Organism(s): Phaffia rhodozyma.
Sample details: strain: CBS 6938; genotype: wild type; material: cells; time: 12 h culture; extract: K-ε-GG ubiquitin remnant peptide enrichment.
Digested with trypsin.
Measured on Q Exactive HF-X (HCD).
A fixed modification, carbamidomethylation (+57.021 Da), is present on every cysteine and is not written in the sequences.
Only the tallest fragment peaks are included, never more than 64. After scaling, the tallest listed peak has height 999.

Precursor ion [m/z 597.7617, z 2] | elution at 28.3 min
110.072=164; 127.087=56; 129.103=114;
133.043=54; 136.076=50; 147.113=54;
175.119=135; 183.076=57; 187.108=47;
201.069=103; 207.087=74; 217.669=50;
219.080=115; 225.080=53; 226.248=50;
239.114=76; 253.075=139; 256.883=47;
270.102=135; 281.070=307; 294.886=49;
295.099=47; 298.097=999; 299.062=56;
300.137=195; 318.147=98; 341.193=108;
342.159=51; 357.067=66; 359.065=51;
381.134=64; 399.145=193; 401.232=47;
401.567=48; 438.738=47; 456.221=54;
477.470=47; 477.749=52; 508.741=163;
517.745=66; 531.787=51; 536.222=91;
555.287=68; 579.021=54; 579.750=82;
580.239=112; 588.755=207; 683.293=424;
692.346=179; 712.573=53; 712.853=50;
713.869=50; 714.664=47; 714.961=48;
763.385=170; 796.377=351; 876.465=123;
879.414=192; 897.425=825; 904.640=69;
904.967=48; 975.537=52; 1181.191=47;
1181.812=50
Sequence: CHTIFNCSR (0.99)
PTMs: only the fixed ones; Chemical formula: C48H75N17O15S2; Share of listed intensity explained: 53%; Bond coverage: 6 of 8; Source protein: Succinate dehydrogenase [ubiquinone] iron-sulfur subunit, mitochondrial (A0A0F7SFL9); Location: 253-261; Organism: Phaffia rhodozyma
Peak annotations: 110.072 imm(H); 133.043 a(1); 175.119 y(1); 239.114 int HT; 270.102 a(2); 298.097 b(2); 381.134 b(3)-H2O; 399.145 b(3); 508.741 y(8)-H2O^2; 517.745 y(8)^2; 536.222 y(4); 588.755 parent-H2O^2; 683.293 y(5); 796.377 y(6); 879.414 y(7)-H2O; 897.425 y(7)